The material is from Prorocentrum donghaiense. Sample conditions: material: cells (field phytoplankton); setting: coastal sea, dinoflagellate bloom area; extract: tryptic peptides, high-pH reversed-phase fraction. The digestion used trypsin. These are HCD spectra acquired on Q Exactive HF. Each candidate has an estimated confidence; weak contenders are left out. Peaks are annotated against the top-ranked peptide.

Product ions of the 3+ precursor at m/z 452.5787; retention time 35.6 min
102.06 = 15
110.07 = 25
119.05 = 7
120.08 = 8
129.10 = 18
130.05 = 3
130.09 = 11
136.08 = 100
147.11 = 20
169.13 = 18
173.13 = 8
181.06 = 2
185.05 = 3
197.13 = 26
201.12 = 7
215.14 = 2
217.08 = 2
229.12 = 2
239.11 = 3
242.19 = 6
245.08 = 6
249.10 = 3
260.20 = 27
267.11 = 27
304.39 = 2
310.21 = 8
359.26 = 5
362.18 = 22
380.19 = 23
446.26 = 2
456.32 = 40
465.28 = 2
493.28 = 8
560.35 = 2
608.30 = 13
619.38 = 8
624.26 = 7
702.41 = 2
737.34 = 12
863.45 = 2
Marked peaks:
m/z 147.11: y1
m/z 260.20: y2
m/z 359.26: y3
m/z 456.32: y4
m/z 619.38: y5
m/z 863.45: y7
m/z 267.11: b2
m/z 380.19: b3
m/z 493.28: b4
m/z 608.30: b5
m/z 737.34: b6
m/z 129.10: y1-H2O
m/z 130.09: y1-NH3
m/z 242.19: y2-H2O
m/z 249.10: b2-H2O
m/z 362.18: b3-H2O
m/z 239.11: a2
m/z 465.28: a4
m/z 169.13: internal-PV-CO
m/z 197.13: internal-PV
m/z 201.12: internal-LD-CO
m/z 217.08: internal-DE-CO
m/z 229.12: internal-LD
m/z 245.08: internal-DE
m/z 310.21: internal-PVL
m/z 102.06: imm E
m/z 110.07: imm H
m/z 136.08: imm Y
Candidate sequences:
  HELLDEYPVLK 99%
PTMs: none | Molecular formula: C63H98N14O19 | Mass error: +0.7 ppm | Bonds covered: 9 of 10 | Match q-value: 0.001 | Protein match: Uncharacterized protein (PCOR1329_LOCUS9719, A0ABN9QET7) | Residues: 589-599 | Precursor neutral mass: 1354.714 Da